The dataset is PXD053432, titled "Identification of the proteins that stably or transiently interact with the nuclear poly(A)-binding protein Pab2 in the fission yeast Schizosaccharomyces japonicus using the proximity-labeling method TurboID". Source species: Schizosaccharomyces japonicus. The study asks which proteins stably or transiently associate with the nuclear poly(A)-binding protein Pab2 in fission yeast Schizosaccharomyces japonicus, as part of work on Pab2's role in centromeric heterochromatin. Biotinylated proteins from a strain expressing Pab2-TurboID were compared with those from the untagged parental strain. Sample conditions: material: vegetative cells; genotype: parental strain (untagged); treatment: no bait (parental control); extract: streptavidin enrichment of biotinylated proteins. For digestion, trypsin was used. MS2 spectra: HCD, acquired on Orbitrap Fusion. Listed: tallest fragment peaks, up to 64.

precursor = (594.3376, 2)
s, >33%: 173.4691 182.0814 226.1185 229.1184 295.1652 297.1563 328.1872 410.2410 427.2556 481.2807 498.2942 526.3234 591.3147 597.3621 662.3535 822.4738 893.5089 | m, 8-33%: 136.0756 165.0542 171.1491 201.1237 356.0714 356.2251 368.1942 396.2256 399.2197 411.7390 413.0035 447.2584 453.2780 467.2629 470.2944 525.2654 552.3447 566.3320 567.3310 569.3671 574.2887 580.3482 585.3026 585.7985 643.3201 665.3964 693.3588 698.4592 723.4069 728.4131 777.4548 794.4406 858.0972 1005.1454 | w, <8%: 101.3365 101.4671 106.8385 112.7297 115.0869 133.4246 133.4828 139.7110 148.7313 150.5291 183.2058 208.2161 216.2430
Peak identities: 182.0814 -> y_1 +Y; 295.1652 -> y_2 +L; 591.3147 -> y_5 +PQA; 662.3535 -> y_6 +A; 229.1184 -> b_2 +VE; 328.1872 -> b_3 +V; 427.2556 -> b_4 +V; 526.3234 -> b_5 +V; 597.3621 -> b_6 +A; 822.4738 -> b_8 +PQ; 893.5089 -> b_9 +A; 574.2887 -> y_5-17; 201.1237 -> a_2; 569.3671 -> a_6; 226.1185 -> int(PQ); 297.1563 -> int(APQ); 368.1942 -> int(APQA); 396.2256 -> int(VAPQ); 410.2410 -> int(PQAL); 136.0756 -> immonium Y
Call: VEVVVAPQALY
Assignment confidence: 0.99
Theoretical neutral mass: 1186.6598 Da
Matched intensity: 58%
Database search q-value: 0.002
From protein: Triosephosphate isomerase (tpi1, B6K664)
Taxon: Schizosaccharomyces japonicus
Neutral mass: 1186.661 Da